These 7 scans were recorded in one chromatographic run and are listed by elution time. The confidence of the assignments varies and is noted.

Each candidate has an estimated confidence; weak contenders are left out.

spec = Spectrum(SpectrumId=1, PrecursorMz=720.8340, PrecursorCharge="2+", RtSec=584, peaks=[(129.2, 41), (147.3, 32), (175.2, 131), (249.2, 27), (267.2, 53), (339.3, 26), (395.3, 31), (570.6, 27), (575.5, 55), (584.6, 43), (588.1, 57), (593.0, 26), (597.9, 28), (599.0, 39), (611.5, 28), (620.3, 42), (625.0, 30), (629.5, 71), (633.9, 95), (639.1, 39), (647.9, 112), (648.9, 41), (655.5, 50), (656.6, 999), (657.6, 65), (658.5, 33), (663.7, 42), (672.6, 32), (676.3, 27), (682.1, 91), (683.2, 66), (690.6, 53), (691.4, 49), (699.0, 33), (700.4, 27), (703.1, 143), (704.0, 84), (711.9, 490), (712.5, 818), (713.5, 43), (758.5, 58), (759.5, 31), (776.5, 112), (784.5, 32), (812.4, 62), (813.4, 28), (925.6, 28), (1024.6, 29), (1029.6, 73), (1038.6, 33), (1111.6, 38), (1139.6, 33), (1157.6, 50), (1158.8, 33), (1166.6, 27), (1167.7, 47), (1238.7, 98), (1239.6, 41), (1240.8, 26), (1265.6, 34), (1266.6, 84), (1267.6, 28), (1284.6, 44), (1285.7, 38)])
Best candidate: EHQHEEIQNVR, carrying a sodium ion in place of a proton (+21.982 Da) at an undetermined site
Reliability: 90%
Peaks accounted for: y1 (175.2) | b2-H2O (249.2) | b2 (267.2) | b3 (395.3) | y5 (629.5) | b10(2+) (633.9) | y10(2+) (656.6) | parent-H2O(2+) (711.9) | y6 (758.5) | y6+i (759.5) | b6 (812.4) | b6+i (813.4) | b7 (925.6) | y8-NH3 (1029.6) | a9 (1139.6) | y9-NH3 (1157.6) | y9-NH3+i (1158.8) | b9 (1167.7) | a10 (1238.7) | b10 (1266.6) | b10+i (1267.6)

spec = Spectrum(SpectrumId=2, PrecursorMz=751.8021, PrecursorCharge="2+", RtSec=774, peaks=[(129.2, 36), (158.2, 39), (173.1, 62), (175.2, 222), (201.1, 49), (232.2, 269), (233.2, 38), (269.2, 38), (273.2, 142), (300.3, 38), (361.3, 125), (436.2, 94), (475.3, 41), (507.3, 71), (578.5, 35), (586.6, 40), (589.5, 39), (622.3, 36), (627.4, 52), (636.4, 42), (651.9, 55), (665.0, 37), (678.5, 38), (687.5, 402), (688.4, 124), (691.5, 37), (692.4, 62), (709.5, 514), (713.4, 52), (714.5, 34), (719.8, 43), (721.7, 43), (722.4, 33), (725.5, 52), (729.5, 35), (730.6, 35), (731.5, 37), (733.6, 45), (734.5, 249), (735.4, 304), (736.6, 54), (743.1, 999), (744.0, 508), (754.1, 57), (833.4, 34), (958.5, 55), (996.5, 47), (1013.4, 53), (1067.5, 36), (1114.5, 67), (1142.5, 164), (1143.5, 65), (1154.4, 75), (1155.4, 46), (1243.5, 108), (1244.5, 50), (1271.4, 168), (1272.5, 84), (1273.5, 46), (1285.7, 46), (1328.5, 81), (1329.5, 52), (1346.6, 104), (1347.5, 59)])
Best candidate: EAMSAYNSHEEGR with a sodium ion in place of a proton (+21.982 Da); the site is not settled
Reliability: 90%
Peaks accounted for: y1-NH3 (158.2) | a2 (173.1) | y1 (175.2) | b2 (201.1) | y2 (232.2) | y3 (361.3) | y8(2+) (507.3) | y11(2+) (651.9) | y12(2+) (687.5) | parent-H2O(2+) (743.1) | y7-NH3 (833.4) | y8-NH3 (996.5) | y8 (1013.4) | y9-NH3 (1067.5) | a10 (1114.5) | b10 (1142.5) | b10+i (1143.5) | y10-NH3 (1154.4) | y10-NH3+i (1155.4) | a11 (1243.5) | b11 (1271.4) | b11+i (1272.5) | b12 (1328.5) | b12+i (1329.5)

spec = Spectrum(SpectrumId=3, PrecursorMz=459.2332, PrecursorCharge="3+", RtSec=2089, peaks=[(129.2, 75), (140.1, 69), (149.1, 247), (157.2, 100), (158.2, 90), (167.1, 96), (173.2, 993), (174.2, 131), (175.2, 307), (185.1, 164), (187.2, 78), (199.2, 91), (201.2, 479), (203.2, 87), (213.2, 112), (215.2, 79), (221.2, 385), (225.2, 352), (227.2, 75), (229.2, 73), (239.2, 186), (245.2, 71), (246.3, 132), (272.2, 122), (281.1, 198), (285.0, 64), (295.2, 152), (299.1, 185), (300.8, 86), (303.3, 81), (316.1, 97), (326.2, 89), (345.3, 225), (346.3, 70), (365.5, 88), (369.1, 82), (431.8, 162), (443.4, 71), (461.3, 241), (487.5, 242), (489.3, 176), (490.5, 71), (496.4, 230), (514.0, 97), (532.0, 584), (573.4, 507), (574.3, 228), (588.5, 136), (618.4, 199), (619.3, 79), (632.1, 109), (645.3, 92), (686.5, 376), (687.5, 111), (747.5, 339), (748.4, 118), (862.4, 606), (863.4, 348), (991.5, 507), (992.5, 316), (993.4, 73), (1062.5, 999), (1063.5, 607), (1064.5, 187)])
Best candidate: ISIAEDEEWKR
Reliability: 85%
Alternative assignments: ISLAEDEEWKR, 15%
Leucine and isoleucine cannot be told apart here.
Mods: none
Theoretical neutral mass: 1374.6779 Da
Bond coverage: 10 of 10
Peaks accounted for under the best match: y1-H2O (157.2) | a2 (173.2) | y1 (175.2) | b2 (201.2) | y3(2+) (245.2) | y2 (303.3) | y6(2+) (431.8) | y7-H2O(2+) (487.5) | y3 (489.3) | y3+i (490.5) | y7(2+) (496.4) | y8(2+) (532.0) | y9(2+) (588.5) | y4 (618.4) | y4+i (619.3) | y10(2+) (632.1) | y5 (747.5) | y5+i (748.4) | y6 (862.4) | y6+i (863.4) | y7 (991.5) | y7+i (992.5) | y8 (1062.5) | y8+i (1063.5)

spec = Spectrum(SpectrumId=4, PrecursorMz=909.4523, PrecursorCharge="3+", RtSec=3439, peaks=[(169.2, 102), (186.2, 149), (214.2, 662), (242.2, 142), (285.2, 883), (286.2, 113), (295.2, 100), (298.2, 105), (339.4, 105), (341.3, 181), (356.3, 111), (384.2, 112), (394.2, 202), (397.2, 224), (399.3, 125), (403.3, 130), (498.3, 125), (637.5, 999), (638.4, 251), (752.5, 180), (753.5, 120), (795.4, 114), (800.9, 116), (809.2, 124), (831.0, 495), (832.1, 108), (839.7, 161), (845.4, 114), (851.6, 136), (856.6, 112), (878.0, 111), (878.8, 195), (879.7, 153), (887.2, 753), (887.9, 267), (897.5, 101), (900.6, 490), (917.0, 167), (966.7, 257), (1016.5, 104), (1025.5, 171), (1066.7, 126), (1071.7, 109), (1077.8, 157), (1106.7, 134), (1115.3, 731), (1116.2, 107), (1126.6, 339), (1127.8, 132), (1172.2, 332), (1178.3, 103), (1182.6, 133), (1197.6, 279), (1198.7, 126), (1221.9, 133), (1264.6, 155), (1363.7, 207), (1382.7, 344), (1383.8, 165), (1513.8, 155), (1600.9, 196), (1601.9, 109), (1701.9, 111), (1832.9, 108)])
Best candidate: VNAVNPTVVMTSMGQATWSDPHK[+57.0215]AK
Reliability: 60%
Alternative assignments: VNAVNPTVVMTSMGQATWSDPHKAK[+57.0215], 10%; none of these, 30%
Localization is not certain.
Peaks accounted for under the best match: a2 (186.2) | b2 (214.2) | b3 (285.2) | b6(2+) (298.2) | a4 (356.3) | b4 (384.2) | y3 (403.3) | b5 (498.3) | y5 (637.5) | y5+i (638.4) | y6 (752.5) | b8 (795.4) | y14(2+) or b16(2+) (800.9) | y15(2+) or b17(2+) (851.6) | y16(2+) (917.0) | y17(2+) (966.7) | y18(2+) (1016.5) | y8 (1025.5) | y19(2+) (1066.7) | y20(2+) (1115.3) | y9 or b11 (1126.6) | y21(2+) (1172.2) | y10 (1197.6) | y10+i (1198.7) | y22(2+) (1221.9) | y12 (1382.7) | y13 (1513.8) | b16 or y14 (1600.9) | b17 or y15 (1701.9) | y16 (1832.9)

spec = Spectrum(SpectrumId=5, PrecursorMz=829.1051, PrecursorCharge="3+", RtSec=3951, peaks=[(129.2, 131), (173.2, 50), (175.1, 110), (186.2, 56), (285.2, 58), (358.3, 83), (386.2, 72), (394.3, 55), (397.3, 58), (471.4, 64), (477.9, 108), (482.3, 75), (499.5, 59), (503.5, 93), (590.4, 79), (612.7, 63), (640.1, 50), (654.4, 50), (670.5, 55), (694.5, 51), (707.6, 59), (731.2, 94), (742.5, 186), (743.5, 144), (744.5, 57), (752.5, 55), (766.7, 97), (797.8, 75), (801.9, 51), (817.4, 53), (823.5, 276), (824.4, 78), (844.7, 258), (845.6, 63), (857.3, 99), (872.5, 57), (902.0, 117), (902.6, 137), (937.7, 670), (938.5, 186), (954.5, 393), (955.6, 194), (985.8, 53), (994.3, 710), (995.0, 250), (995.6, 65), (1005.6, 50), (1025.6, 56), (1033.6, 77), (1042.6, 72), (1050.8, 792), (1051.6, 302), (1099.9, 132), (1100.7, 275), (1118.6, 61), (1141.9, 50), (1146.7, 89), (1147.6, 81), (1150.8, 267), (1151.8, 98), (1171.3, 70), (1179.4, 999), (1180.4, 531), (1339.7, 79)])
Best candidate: KGTVLLADNVIC[+57.0215]PGAPDFLAHVR, carrying a sodium ion in place of a proton (+21.982 Da) at an undetermined site
Reliability: 90%
Peaks accounted for: y1 (175.1) | b2 (186.2) | a4 (358.3) | b4 (386.2) | a5 (471.4) | y8(2+) (477.9) | b5 (499.5) | y11(2+) (590.4) | y12(2+) (670.5) | b14(2+) (731.2) | y6 (742.5) | b15(2+) (766.7) | parent-H2O(3+) (823.5) | y7 (857.3) | b17(2+) (872.5) | y16(2+) (902.0) | y17(2+) (937.7) | y8 (954.5) | y8+i (955.6) | y18(2+) (994.3) | a10 (1005.6) | y9 (1025.6) | b10 (1033.6) | y19(2+) (1050.8) | y20(2+) (1099.9) | b11 (1146.7) | b11+i (1147.6) | y21(2+) (1150.8) | y22(2+) or y11 (1179.4) | y12 (1339.7)

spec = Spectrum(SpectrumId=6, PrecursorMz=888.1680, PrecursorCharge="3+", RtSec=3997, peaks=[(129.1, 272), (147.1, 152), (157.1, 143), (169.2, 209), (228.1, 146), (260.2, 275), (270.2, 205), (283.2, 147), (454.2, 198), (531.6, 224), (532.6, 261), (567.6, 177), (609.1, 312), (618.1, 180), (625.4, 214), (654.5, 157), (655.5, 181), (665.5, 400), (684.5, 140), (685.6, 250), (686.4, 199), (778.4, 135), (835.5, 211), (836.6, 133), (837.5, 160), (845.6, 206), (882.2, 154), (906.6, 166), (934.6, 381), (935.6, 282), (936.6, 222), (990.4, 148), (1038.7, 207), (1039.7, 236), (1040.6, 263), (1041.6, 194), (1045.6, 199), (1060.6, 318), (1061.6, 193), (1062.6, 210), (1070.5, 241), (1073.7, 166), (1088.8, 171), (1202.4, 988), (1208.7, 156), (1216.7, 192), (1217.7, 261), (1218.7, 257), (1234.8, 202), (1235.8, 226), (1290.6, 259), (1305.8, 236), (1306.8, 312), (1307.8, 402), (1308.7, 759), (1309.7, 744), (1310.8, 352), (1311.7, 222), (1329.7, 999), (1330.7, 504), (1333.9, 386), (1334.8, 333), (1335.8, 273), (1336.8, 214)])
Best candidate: GVAGALRPLVQATVPATPEQPVLDLK plus a sodium ion in place of a proton (+21.982 Da), site not determined
Reliability: 90%
Peaks accounted for: a2 or y1-H2O (129.1) | y1 (147.1) | b2 (157.1) | b3 (228.1) | y2 (260.2) | b12(2+) (567.6) | b13-H2O(2+) (609.1) | b13(2+) (618.1) | b7 (625.4) | y12(2+) (665.5) | y6 (684.5) | b9 (835.5) | b9+i (836.6) | parent-H2O(3+) (882.2) | b10 (934.6) | b10+i (935.6) | b20(2+) (990.4) | b21(2+) (1038.7) | b11-NH3 (1045.6) | y9 (1060.6) | y9+i (1061.6) | b11 (1062.6) | b24(2+) (1202.4) | b13-H2O (1216.7) | b13 (1234.8) | y12 (1329.7) | y12+i (1330.7) | b14 (1333.9) | b14+i (1334.8)

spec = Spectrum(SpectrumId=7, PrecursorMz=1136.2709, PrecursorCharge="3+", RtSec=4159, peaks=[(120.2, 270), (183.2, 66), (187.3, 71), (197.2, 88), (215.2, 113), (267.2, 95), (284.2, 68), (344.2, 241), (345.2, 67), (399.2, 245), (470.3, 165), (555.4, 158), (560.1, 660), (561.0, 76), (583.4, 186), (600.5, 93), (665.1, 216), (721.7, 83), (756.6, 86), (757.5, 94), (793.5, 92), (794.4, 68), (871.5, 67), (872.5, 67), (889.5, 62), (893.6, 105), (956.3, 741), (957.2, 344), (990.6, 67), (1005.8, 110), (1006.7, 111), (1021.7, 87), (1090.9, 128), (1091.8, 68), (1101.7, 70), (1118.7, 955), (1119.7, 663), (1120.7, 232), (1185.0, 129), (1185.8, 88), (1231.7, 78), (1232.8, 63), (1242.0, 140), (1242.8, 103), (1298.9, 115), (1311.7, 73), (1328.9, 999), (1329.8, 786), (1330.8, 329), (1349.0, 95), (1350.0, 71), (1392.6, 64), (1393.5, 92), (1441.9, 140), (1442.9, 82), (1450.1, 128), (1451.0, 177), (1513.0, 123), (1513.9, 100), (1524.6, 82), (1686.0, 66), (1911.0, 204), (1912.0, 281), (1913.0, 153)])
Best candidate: unassigned

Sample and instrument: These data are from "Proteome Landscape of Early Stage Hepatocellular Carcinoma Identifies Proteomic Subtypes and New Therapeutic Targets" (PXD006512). Biological source: Homo sapiens. Proteomic profiling of tumor and paired non-tumor liver tissues from patients with early-stage hepatocellular carcinoma, used to define proteomic subtypes with different clinical outcomes and candidate therapeutic targets. Each sample was pre-fractionated and analysed label-free. The proteins had been digested by trypsin. Run on Orbitrap Fusion, fragmented with HCD. Fragment m/z values are accurate only to about 0.5.